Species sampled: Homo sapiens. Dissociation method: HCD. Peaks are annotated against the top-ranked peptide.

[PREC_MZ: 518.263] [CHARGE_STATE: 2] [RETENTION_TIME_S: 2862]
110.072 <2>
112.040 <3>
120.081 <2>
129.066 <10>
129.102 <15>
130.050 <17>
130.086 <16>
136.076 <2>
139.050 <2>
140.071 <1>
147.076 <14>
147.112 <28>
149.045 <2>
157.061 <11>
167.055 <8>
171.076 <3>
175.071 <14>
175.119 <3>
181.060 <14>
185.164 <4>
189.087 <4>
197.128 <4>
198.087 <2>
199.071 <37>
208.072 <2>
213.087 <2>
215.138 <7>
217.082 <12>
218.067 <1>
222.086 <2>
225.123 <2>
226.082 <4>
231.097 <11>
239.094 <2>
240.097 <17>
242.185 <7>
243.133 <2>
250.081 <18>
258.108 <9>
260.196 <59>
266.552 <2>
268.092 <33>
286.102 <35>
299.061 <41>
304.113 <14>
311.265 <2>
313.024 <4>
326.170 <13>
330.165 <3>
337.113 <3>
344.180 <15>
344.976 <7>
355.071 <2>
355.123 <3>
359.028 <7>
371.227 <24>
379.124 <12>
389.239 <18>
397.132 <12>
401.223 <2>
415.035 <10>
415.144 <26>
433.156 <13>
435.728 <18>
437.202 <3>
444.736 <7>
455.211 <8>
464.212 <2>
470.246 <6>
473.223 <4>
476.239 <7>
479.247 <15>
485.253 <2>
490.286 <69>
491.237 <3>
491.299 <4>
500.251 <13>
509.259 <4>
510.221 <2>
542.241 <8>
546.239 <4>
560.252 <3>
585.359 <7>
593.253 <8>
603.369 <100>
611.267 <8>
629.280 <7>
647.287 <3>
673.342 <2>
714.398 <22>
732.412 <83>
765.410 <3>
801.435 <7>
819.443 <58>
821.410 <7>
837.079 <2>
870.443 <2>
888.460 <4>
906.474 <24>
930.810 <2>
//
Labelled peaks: 147.112 -> y1, 260.196 -> y2, 389.239 -> y3, 490.286 -> y4, 603.369 -> y5, 732.412 -> y6, 819.443 -> y7, 906.474 -> y8, 130.050 -> b1, 217.082 -> b2, 304.113 -> b3, 433.156 -> b4, 546.239 -> b5, 647.287 -> b6, 129.102 -> y1-18, 130.086 -> y1-17, 242.185 -> y2-18, 371.227 -> y3-18, 585.359 -> y5-18, 714.398 -> y6-18, 801.435 -> y7-18, 401.223 -> y7-18^2+, 888.460 -> y8-18, 444.736 -> y8-18^2+, 199.071 -> b2-18, 286.102 -> b3-18, 415.144 -> b4-18, 629.280 -> b6-18, 189.087 -> a2, 509.259 -> precursor-18^2+, 147.076 -> int. SS-28, 157.061 -> int. SS-18, 175.071 -> int. SS, 197.128 -> int. LT-18, 213.087 -> int. TE-18, 215.138 -> int. LT, 225.123 -> int. EL-18, 231.097 -> int. TE, 243.133 -> int. EL, 326.170 -> int. ELT-18, 330.165 -> int. SEL, 344.180 -> int. ELT, 473.223 -> int. ELTE
Peptide candidates:
1. (+42.01)-SSSELTELK	0.99
Modifications: acetylation on the N-terminus
Molecular formula: C43H74N10O19
Monoisotopic mass: 1034.5132 Da
Bond coverage: 8 of 8
Source protein: FAS-associated death domain protein (FADD, Q13158)
Location: 16-24
Organism: Homo sapiens
Neutral mass: 1034.511 Da
Order not fixed by the main ion series: none